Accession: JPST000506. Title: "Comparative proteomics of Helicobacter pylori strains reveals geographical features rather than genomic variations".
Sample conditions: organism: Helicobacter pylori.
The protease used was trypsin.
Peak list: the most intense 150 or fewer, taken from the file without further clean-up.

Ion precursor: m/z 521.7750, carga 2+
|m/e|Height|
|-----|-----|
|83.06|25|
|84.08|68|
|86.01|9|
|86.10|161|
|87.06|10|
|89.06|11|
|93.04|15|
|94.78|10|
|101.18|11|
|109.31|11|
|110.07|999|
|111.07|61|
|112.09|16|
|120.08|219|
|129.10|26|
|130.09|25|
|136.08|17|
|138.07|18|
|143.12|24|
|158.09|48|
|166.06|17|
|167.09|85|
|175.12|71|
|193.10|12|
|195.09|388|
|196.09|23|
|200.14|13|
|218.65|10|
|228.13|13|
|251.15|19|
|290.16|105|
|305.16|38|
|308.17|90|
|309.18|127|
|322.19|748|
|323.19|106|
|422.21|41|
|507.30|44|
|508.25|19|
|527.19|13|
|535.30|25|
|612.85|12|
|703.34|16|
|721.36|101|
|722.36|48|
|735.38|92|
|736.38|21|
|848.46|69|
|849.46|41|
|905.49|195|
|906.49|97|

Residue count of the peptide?
A total of 9 residues.

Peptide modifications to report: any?
The answer is no.

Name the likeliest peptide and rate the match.
* HGINIADFR [99%]

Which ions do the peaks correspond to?
immonium H = 110.07 | y2 = 322.19 | b2 = 195.09 | immonium F = 120.08 | y8 = 905.49 | immonium L/I = 86.10 | y2 13C = 323.19 | b3-H2O = 290.16 | b7 = 721.36 | y8 13C = 906.49 | y6 = 735.38 | b3 = 308.17 | a2 = 167.09 | y1 = 175.12 | y7 = 848.46 | immonium H 13C = 111.07 | y1-NH3 = 158.09 | a5 = 507.30 | y7 13C = 849.46 | b4 = 422.21 | y2-NH3 = 305.16 | b5 = 535.30 | b2 13C = 196.09 | y6 13C = 736.38 | y4 = 508.25 | immonium R-NH3 = 112.09 | internal IN = 228.13 | internal IN-CO = 200.14 | immonium N = 87.06

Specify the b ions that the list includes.
b2, b3, b4, b5 and b7.